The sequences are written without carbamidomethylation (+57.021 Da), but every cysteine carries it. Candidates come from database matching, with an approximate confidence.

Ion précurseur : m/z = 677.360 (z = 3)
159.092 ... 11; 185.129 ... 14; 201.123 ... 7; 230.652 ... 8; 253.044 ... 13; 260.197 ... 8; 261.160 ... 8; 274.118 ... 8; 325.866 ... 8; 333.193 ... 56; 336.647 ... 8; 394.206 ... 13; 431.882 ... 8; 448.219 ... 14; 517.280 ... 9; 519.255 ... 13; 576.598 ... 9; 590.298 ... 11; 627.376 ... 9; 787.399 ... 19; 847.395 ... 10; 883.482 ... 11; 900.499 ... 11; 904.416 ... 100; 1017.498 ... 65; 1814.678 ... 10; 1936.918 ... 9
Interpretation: LALESICLLLGEQAADWK - firm
PTMs: only the fixed ones
Chemical formula: C91H148N22O28S
Theoretical neutral mass: 2029.0554 Da
Bond coverage: 11 of 17
Measured neutral mass: 2029.058 Da
Fragment assignments: 159.092 is W immonium | 185.129 is b(2) | 201.123 is internal SI | 333.193 is y(2) | 448.219 is y(3) | 519.255 is y(4) | 590.298 is y(5) | 627.376 is b(6) | 787.399 is b(7) | 847.395 is y(7) | 900.499 is b(8) | 904.416 is y(8) | 1017.498 is y(9)

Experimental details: The sample analysed here came from Nematostella vectensis. The proteins were cleaved with trypsin. Mass spectrometer used: Q Exactive. The software merged each recognised isotope cluster into one peak at charge 1.